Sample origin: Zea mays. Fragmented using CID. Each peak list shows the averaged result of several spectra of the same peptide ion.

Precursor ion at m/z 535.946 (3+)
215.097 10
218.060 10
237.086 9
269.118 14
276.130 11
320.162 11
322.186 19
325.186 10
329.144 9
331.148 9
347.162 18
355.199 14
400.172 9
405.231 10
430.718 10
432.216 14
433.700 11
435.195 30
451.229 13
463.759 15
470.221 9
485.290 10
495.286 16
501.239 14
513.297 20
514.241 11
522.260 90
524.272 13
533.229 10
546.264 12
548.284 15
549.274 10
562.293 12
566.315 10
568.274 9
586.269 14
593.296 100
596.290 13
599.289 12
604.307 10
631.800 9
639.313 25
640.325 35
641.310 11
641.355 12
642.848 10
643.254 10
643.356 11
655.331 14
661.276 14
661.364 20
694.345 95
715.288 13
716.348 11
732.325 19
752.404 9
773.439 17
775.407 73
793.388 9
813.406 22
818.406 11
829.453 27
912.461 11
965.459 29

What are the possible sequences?
GTQLLQGDVTAAEFR
Reliability: 0.99

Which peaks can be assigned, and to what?
215.097: int DV
269.118: b3-H2O+
322.186: y2+
451.229: y3+
495.286: b5-H2O+
513.297: b5+
522.260: y4+
593.296: y5+
641.355: b6+
694.345: y6+
775.407: y7-H2O+
813.406: b8+
912.461: b9+
965.459: y9+

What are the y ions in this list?
y2, y3, y4, y5, y6 and y9.